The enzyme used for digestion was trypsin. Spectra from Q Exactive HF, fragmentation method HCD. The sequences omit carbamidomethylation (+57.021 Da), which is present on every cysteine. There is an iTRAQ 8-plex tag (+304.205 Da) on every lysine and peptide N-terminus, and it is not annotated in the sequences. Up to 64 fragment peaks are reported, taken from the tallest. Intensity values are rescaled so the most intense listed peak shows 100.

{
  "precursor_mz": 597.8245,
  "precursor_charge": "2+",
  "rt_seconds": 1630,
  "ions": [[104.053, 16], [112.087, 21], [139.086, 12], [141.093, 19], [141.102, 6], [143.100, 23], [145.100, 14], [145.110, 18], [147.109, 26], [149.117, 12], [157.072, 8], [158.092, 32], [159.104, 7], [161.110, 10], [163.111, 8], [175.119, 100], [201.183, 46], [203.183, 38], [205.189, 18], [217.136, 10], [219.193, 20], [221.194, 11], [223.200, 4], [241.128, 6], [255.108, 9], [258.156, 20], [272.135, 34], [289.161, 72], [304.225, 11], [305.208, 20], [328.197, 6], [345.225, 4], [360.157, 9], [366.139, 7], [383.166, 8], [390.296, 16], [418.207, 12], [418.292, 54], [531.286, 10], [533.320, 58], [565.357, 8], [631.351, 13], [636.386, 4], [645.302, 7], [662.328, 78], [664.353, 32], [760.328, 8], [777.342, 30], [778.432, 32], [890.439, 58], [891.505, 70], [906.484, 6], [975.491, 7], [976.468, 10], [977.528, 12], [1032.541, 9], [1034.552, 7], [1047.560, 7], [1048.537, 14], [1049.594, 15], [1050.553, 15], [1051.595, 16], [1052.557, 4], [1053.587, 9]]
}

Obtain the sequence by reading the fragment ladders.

The precursor, m/z 597.8245 with charge state 2+, has neutral mass 1193.634 Da.

y series, read from the C-terminus, starting from water plus a proton (19.018):
y1 175.119: +156.101 = R
y2 289.161: +114.042 = N
y3 418.207: +129.046 = E
y4 531.286: +113.079 = L/I
y5 662.328: +131.042 = M
y6 777.342: +115.014 = D
The whole peptide (MH+) lies 417.30 above the last y ion, matching L/I with the terminal +304.21

The b ions, taken from the N-terminus, build up from a proton (1.007):
b1 418.292: +417.285 = L/I with the terminal +304.21
b2 533.320: +115.028 = D
b3 664.353: +131.033 = M
b5 906.484: +242.131 = possibly E + L/I
(MH+ - H2O) less the final b ion: 270.15 = possibly N + R

Match = LDMIENR, mass (calc.) = 1193.638 Da. Telling L from I takes more than these masses.

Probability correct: 98%
Annotation: imm(M) 104.05 | imm(R-NH3) 112.09 | y1-NH3 158.09 | y1 175.12 | y2-NH3 272.14 | y2 289.16 | int(DMI) 360.16 | a1 390.30 | y3 418.21 | b1 418.29 | y4 531.29 | b2 533.32 | y5-NH3 645.30 | y5 662.33 | b3 664.35 | y6-NH3 760.33 | y6 777.34 | b5 906.48